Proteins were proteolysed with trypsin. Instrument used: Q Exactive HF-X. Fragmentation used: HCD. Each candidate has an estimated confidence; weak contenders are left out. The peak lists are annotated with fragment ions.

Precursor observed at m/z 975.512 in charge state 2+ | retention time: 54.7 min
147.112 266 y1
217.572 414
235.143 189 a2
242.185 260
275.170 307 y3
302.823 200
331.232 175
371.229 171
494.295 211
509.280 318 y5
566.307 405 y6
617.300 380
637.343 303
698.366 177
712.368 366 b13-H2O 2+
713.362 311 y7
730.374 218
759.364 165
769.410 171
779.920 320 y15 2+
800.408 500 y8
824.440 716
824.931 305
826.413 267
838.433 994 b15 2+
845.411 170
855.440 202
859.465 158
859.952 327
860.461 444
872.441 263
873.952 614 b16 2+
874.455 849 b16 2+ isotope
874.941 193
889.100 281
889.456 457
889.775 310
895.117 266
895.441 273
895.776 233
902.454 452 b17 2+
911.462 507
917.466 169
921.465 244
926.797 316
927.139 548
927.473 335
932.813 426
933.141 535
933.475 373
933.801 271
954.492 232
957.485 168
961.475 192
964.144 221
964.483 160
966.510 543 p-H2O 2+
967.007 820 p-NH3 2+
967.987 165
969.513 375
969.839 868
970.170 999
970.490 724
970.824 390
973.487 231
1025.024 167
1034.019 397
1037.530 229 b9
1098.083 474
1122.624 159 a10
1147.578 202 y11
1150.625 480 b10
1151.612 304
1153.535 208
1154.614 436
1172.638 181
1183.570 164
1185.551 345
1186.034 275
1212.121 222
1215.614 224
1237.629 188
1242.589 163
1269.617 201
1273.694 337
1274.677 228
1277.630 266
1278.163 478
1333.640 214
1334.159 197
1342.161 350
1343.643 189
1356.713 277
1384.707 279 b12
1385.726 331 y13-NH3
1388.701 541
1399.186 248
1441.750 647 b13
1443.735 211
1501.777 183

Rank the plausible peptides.
YVEVGRVAYISFGPHAGK (prob. 98%)

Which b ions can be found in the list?
b9, b10, b12, b13, b15, b16 and b17.

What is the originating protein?
Large ribosomal subunit protein eL14 (Rpl14, Q9CR57), residues 6 to 23; number of other genes with the same peptide: 1.